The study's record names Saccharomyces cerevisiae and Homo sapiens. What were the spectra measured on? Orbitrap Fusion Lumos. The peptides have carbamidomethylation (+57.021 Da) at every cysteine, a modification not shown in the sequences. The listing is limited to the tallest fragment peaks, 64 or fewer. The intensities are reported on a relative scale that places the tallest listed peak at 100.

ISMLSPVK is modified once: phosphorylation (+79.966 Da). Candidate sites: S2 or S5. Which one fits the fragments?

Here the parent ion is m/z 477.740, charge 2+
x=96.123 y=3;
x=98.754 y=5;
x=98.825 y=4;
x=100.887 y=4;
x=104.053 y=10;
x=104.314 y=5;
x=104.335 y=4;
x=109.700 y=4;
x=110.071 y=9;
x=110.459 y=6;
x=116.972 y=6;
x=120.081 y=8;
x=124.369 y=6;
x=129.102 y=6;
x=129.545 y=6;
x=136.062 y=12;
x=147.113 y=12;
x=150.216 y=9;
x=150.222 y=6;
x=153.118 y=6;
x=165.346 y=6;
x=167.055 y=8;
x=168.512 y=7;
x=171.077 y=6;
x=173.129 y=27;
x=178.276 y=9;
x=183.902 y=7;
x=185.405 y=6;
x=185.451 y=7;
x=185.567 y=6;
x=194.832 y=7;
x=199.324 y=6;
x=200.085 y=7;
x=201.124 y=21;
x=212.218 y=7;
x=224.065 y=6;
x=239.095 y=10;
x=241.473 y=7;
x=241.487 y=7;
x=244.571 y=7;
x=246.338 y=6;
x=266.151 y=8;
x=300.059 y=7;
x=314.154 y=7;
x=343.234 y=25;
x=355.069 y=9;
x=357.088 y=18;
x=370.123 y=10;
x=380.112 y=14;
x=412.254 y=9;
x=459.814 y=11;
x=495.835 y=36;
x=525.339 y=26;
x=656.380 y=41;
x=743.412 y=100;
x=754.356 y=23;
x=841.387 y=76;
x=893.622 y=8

S5 fits b2 at 201.124 and y6 at 754.356; the alternative, S2, fails to. The modification lies on S5, hence ISMLS(+79.97)PVK.

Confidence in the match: 0.99
Identified fragments:
104.053	immonium M
129.102	y1-18
147.113	y1
173.129	a2
201.124	b2
314.154	b3-18
343.234	y3
412.254	y4-98
525.339	y5-98
656.380	y6-98
743.412	y7-98
754.356	y6
841.387	y7